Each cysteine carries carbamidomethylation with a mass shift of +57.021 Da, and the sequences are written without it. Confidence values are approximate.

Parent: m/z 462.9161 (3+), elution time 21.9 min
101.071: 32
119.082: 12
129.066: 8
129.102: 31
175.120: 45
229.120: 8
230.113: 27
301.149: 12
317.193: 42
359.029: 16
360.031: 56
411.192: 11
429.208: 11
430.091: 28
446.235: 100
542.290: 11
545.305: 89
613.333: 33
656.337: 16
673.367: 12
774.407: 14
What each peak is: 175.120 (y1), 317.193 (y3), 446.235 (y4), 545.305 (y5), 673.367 (y6), 774.407 (y7), 301.149 (b3), 429.208 (b4), 542.290 (b5), 613.333 (b6), 656.337 (y6-NH3), 411.192 (b4-H2O), 229.120 (VE internal), 230.113 (TQ internal), 101.071 (imm Q)
Best candidate: DGKQLATQVEAAR 99%
Monoisotopic mass: 1385.7263 Da
Precursor mass error: +0.1 ppm
Bonds covered: 9 of 12
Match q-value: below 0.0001

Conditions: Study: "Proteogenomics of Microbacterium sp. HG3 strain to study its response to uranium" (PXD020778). The sample was sourced from Microbacterium sp. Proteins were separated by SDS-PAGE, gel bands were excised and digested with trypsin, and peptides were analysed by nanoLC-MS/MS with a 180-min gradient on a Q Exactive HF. Conditions of this sample: strain: HG3. Proteins were digested with trypsin. Run on Q Exactive HF.